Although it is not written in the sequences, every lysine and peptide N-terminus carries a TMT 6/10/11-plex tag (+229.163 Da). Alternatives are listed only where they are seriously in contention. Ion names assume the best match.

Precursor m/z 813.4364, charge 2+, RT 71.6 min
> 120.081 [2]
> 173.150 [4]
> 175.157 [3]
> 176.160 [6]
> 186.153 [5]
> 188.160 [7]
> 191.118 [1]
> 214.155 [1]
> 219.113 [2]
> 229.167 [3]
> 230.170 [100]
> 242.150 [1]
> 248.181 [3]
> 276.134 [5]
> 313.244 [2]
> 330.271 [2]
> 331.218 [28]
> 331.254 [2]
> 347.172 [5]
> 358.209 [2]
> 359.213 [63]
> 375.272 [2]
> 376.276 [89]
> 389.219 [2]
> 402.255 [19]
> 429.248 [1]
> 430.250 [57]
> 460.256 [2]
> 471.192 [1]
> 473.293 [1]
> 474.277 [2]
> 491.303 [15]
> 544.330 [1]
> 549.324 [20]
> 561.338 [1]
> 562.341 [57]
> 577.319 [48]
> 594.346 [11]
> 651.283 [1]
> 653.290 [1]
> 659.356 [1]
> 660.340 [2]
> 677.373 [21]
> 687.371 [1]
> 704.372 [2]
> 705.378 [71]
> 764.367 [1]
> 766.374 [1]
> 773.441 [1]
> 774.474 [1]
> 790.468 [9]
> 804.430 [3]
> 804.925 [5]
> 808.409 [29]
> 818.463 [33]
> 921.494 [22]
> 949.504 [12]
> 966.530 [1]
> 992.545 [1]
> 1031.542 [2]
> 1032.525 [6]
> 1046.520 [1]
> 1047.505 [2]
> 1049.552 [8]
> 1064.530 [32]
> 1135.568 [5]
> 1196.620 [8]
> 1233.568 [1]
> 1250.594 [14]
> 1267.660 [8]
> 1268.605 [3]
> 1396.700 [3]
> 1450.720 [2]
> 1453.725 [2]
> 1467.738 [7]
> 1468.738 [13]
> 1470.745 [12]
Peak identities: 376.276 -> y1, 491.303 -> y2, 562.341 -> y3, 677.373 -> y4, 808.409 -> y5, 921.494 -> y6, 1049.552 -> y7, 1196.620 -> y8, 1267.660 -> y9, 359.213 -> b1, 430.250 -> b2, 577.319 -> b3, 705.378 -> b4, 818.463 -> b5, 949.504 -> b6, 1064.530 -> b7, 1135.568 -> b8, 1250.594 -> b9, 473.293 -> y2-H2O, 474.277 -> y2-NH3, 544.330 -> y3-H2O, 659.356 -> y4-H2O, 660.340 -> y4-NH3, 1031.542 -> y7-H2O, 1032.525 -> y7-NH3, 687.371 -> b4-H2O, 1046.520 -> b7-H2O, 1047.505 -> b7-NH3, 1233.568 -> b9-NH3, 331.218 -> a1, 402.255 -> a2, 549.324 -> a3, 790.468 -> a5, 804.430 -> p-H2O²⁺, 804.925 -> p-NH3²⁺, 191.118 -> int(AF-CO), 214.155 -> int(QL-CO), 219.113 -> int(AF), 242.150 -> int(QL), 276.134 -> int(FQ), 347.172 -> int(AFQ), 389.219 -> int(FQL), 460.256 -> int(AFQL), 120.081 -> immonium F, 230.170 -> tag ion
Interpretation: EAFQLMDADK
Reliability: 99%
Mods: only the fixed ones | Elemental formula: C66[13C]8H118N14[15N]2O22S | Intensity explained: 89% | Measured neutral mass: 1624.858 Da

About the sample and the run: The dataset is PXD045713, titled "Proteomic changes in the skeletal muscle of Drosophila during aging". The biological material was derived from Drosophila melanogaster. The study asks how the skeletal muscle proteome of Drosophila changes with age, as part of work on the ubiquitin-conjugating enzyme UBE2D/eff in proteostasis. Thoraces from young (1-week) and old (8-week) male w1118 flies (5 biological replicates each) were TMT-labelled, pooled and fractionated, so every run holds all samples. The peptides come from proteins digested with trypsin. Instrument used: Orbitrap Fusion. Fragmentation used: HCD.